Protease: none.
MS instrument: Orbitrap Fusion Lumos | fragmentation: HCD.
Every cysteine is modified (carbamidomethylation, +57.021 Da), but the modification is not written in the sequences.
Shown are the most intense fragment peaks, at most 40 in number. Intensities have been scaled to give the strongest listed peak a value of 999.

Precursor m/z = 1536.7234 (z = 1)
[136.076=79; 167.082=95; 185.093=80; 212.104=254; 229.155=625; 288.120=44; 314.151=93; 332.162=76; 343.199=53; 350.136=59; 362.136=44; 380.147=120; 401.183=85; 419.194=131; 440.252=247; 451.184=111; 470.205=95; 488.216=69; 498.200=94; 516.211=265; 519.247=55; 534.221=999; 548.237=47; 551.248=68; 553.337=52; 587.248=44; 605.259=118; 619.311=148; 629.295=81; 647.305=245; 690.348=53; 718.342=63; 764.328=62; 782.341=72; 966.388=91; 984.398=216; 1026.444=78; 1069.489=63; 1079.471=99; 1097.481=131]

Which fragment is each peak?
229.155,y2 +PI
343.199,y3 +N
440.252,y4 +P
553.337,y5 +I
380.147,b3 +YTD
451.184,b4 +A
548.237,b5 +P
782.341,b7 +SF
984.398,b9 +SD
1097.481,b10 +I
764.328,b7-H2O
966.388,b9-H2O
1079.471,b10-H2O
1069.489,a10
288.120,int. TDA
314.151,int. PSF-H2O
332.162,int. PSF
350.136,int. FSD
419.194,int. PSFS
534.221,int. PSFSD
647.305,int. PSFSDI
136.076,immonium Y

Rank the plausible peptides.
#1 YTDAPSFSDIPNPI (confidence 99%)

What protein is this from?
Alpha-S1-casein (CSN1S1, P02662, Bos taurus), residues 188 to 201.